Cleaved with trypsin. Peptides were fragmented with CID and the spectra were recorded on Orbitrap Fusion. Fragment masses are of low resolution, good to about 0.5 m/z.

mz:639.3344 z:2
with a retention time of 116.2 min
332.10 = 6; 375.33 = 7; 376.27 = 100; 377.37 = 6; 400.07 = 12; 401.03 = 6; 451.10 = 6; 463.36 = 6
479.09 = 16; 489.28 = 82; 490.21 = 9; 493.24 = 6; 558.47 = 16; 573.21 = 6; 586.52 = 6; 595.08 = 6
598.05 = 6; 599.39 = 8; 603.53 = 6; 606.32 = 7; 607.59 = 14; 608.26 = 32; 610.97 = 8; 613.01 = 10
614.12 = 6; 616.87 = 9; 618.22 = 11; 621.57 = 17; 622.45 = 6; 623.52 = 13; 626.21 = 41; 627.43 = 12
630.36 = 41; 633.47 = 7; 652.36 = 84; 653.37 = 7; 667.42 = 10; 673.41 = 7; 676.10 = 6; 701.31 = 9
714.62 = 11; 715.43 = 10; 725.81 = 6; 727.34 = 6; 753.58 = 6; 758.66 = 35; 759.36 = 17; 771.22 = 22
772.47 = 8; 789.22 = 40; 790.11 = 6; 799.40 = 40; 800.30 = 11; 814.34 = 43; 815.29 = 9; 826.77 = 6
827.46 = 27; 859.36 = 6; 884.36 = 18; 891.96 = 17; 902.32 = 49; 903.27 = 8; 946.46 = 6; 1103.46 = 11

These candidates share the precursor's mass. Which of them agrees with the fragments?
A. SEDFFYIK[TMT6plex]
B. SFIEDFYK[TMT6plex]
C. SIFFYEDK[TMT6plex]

It's A: SEDFFYIK[TMT6plex].

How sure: confident
Fragment annotation:
y1+: 376.27
y3+: 652.36
y2+: 489.28
b7+: 902.32
b5+: 626.21
precursor-H2O++: 630.36
b6+: 789.22
y4+: 799.40
b5-H2O+: 608.26
b6-H2O+: 771.22
b7-H2O+: 884.36
b4+: 479.09
y4+ iso1: 800.30
y2+ iso1: 490.21
b7+ iso1: 903.27
y3+ iso1: 653.37
b3+: 332.10
b6+ iso1: 790.11
y5+: 946.46
a4+: 451.10
y1+ iso1: 377.37